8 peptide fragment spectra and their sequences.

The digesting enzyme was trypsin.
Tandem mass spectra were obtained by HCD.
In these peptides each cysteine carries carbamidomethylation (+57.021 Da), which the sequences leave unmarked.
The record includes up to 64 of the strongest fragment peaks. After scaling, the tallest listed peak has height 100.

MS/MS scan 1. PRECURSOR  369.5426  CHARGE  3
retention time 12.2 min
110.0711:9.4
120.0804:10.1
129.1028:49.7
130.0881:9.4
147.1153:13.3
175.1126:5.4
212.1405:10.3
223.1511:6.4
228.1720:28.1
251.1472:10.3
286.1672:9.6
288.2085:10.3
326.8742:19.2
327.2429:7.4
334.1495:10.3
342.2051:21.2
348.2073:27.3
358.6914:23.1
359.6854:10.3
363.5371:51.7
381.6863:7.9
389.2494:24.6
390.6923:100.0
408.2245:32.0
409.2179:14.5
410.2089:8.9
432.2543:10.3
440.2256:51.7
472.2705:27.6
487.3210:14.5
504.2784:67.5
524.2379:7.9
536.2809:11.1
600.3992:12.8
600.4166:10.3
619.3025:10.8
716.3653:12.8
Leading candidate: VKVPM[Oxidation]M[Oxidation]TLR
Confidence in the match: 98%
PTMs: oxidation on M5 and oxidation on M6
Annotation: 390.6923 y6^2 | 504.2784 y8^2 | 363.5371 parent-H2O^3 | 440.2256 y7^2 | 408.2245 y7-CH4SO^2 | 228.1720 b2 | 472.2705 y8-CH4SO^2 | 348.2073 parent-CH4SO^3 | 389.2494 y3 | 358.6914 y6-CH4SO^2 | 536.2809 y4 | 288.2085 y2 | 359.6854 b6^2 | 286.1672 b5^2 | 410.2089 b7^2 | 381.6863 y6-H2O^2 | 327.2429 b3

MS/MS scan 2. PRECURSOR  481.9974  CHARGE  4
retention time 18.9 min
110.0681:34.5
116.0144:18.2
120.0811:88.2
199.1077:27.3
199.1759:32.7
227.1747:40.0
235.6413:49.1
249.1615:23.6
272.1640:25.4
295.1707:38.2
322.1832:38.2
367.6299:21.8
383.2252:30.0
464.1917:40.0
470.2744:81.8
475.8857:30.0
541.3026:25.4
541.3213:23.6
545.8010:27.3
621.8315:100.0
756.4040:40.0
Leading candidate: IISVTCSFFNSQAPTPR
Confidence in the match: 90%
PTMs: only the fixed ones
Annotation: 120.0811 immonium F | 470.2744 y4 | 235.6413 y4^2 | 227.1747 b2 | 756.4040 y7

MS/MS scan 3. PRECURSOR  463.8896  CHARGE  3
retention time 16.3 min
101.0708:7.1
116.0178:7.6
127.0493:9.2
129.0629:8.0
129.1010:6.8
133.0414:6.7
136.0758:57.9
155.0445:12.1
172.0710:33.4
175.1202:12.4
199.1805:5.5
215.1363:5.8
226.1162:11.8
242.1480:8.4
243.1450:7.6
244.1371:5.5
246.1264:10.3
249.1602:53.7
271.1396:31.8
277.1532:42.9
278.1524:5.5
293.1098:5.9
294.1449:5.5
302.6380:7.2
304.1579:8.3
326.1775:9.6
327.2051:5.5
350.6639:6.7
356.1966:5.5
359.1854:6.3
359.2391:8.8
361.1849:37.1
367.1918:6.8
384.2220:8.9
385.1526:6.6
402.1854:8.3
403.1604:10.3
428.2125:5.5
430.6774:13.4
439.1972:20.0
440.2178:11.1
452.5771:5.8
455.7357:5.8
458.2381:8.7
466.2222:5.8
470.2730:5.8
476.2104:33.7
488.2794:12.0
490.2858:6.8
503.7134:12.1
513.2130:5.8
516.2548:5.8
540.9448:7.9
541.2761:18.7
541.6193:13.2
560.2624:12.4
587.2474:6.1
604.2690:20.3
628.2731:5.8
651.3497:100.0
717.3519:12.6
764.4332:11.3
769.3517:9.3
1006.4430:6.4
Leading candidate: GNVLECLQDGER
Confidence in the match: 99%
PTMs: only the fixed ones
Annotation: 361.1849 y3 | 476.2104 y4 | 172.0710 b2 | 271.1396 b3 | 604.2690 y5 | 439.1972 y7^2 | 430.6774 y7-NH3^2 | 717.3519 y6 | 175.1202 y1 | 560.2624 y9^2 | 155.0445 b2-NH3 | 503.7134 y8^2 | 769.3517 b7-NH3 | 384.2220 b4 | 304.1579 y2 | 243.1450 a3 | 302.6380 y5^2 | 101.0708 immonium Q | 367.1918 b4-NH3 | 133.0414 immonium C(cam) | 350.6639 y6-NH3^2 | 1006.4430 y8 | 359.1854 y6^2 | 587.2474 y5-NH3 | 327.2051 int(NVL)
Probably mixed in: YLYEIAR, charge 2, m/z 464.25; its peaks: 277.1532 b2 | 359.2391 y3 | 440.2178 b3 | 488.2794 y4 | 651.3497 y5 | 764.4332 y6

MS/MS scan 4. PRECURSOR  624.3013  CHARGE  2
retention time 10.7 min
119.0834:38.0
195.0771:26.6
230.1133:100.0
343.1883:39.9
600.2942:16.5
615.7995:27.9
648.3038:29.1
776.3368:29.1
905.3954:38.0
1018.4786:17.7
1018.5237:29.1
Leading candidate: TQIEQTNEER
Confidence in the match: 90%
PTMs: none
Annotation: 230.1133 b2 | 905.3954 y7 | 1018.4786 y8 | 600.2942 b5

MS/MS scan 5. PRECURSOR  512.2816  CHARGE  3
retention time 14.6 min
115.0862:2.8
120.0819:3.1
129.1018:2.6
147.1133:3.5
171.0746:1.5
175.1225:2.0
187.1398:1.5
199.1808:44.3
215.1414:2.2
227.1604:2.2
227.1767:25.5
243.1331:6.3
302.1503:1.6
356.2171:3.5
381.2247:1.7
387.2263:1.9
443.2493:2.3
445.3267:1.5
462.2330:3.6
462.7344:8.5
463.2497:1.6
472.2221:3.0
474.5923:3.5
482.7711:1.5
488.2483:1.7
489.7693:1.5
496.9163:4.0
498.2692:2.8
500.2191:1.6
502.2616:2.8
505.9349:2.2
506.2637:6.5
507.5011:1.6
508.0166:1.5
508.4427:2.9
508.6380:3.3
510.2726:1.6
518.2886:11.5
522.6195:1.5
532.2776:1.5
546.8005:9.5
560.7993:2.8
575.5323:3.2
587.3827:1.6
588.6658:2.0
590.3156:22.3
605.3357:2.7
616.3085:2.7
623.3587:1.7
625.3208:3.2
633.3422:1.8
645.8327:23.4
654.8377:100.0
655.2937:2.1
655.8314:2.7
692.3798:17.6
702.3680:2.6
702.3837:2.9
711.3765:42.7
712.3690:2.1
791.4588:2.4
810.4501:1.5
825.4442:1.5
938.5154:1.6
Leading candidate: LIESLITMTSRDR
Confidence in the match: 90%
PTMs: none
Annotation: 654.8377 y11^2 | 199.1808 a2 | 711.3765 y12^2 | 227.1767 b2 | 645.8327 y11-H2O^2 | 590.3156 y10^2 | 546.8005 y9^2 | 243.1331 int(IE) | 356.2171 b3 | 474.5923 y12^3 | 616.3085 y5-H2O | 702.3680 y12-H2O^2 | 443.2493 b4 | 215.1414 int(IT) | 175.1225 y1 | 623.3587 b11^2

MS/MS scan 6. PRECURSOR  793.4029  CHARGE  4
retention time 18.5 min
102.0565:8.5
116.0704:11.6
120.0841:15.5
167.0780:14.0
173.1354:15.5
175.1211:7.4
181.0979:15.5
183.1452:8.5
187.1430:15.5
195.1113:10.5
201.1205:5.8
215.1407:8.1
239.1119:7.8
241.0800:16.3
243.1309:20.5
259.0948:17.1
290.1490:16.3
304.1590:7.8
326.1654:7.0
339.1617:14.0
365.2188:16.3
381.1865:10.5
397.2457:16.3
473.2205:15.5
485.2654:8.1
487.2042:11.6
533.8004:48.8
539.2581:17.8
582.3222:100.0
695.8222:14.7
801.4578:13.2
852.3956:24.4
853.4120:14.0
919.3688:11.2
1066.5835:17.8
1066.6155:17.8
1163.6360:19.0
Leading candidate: THAAGTPSEPSATVTIEELDPPPAPTLTVDR
Confidence in the match: 90%
PTMs: none
Annotation: 582.3222 y11^2 | 533.8004 y10^2 | 852.3956 b9 | 1163.6360 y11 | 539.2581 b6 | 1066.5835 y10 | 259.0948 int(EE) | 241.0800 int(EE-H2O) | 290.1490 y2 | 187.1430 int(TI-CO) | 695.8222 b15-H2O^2 | 801.4578 y7 | 487.2042 int(EELD) | 195.1113 y3^2 | 381.1865 b4 | 102.0565 immonium E | 215.1407 int(TI) | 485.2654 y9^2 | 239.1119 b2 | 175.1211 y1

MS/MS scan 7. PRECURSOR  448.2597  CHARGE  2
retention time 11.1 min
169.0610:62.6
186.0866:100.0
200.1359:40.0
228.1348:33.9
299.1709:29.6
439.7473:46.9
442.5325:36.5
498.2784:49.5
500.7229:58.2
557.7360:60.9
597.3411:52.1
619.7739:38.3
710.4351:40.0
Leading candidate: GQIVSVHR
Confidence in the match: 90%
PTMs: none
Annotation: 186.0866 b2 | 169.0610 b2-NH3 | 597.3411 y5 | 498.2784 y4 | 439.7473 parent-NH3^2 | 710.4351 y6 | 299.1709 b3

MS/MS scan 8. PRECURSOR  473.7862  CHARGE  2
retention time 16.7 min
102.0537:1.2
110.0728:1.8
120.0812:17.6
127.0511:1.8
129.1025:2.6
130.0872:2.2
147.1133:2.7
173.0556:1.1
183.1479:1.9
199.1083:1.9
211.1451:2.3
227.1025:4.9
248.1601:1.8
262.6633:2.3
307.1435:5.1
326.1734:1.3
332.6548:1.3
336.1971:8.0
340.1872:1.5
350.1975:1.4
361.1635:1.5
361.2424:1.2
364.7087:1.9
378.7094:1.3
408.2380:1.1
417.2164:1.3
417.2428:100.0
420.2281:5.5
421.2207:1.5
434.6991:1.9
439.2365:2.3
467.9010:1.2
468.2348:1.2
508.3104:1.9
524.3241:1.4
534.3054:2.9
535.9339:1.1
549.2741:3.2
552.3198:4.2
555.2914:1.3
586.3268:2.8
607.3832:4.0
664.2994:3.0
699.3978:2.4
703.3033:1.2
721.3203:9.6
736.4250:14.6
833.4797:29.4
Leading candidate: IPEVFLTK
Confidence in the match: 99%
PTMs: none | Protein's organism: Bos taurus
Annotation: 417.2428 y7^2 | 833.4797 y7 | 120.0812 immonium F | 736.4250 y6 | 227.1025 int(PE) | 607.3832 y5 | 586.3268 b5 | 147.1133 y1 | 129.1025 y1-H2O | 699.3978 b6 | 211.1451 b2 | 130.0872 y1-NH3 | 183.1479 a2 | 199.1083 int(PE-CO) | 508.3104 y4 | 248.1601 y2 | 340.1872 b3 | 326.1734 int(PEV) | 102.0537 immonium E | 361.2424 y3 | 408.2380 y7-H2O^2
Probably mixed in: SLHTLFGDELCK, charge 3, m/z 473.90; its peaks: 307.1435 y2 | 420.2281 y3 | 549.2741 y4 | 664.2994 y5 | 721.3203 y6